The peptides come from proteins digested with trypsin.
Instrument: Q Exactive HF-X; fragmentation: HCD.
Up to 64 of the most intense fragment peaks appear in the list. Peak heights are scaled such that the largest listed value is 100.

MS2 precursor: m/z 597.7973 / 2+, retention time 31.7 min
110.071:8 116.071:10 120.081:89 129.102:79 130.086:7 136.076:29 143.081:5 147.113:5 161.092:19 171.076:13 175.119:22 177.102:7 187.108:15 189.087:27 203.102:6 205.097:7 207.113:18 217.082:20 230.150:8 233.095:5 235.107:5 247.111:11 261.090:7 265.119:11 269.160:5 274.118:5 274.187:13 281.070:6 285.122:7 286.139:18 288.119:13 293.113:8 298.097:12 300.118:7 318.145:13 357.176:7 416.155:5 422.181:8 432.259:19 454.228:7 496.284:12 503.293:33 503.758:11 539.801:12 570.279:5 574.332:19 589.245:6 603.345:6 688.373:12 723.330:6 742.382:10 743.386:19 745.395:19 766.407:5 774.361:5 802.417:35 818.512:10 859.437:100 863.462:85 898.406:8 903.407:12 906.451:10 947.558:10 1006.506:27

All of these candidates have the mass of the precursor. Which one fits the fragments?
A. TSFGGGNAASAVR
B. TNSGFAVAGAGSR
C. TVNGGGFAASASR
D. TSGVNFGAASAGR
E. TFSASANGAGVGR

A, TSFGGGNAASAVR.

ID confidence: very high, 99%
Interpreted peaks: 120.081 = imm F; 143.081 = internal AA; 161.092 = a2; 171.076 = b2-H2O; 175.119 = y1; 177.102 = internal FG-CO; 189.087 = b2; 205.097 = internal FG; 207.113 = internal SF-CO; 235.107 = internal SF; 274.187 = y2; 318.145 = b3-H2O; 432.259 = y4; 503.293 = y5; 503.758 = y11^2; 574.332 = y6; 688.373 = y7; 745.395 = y8; 802.417 = y9; 859.437 = y10; 1006.506 = y11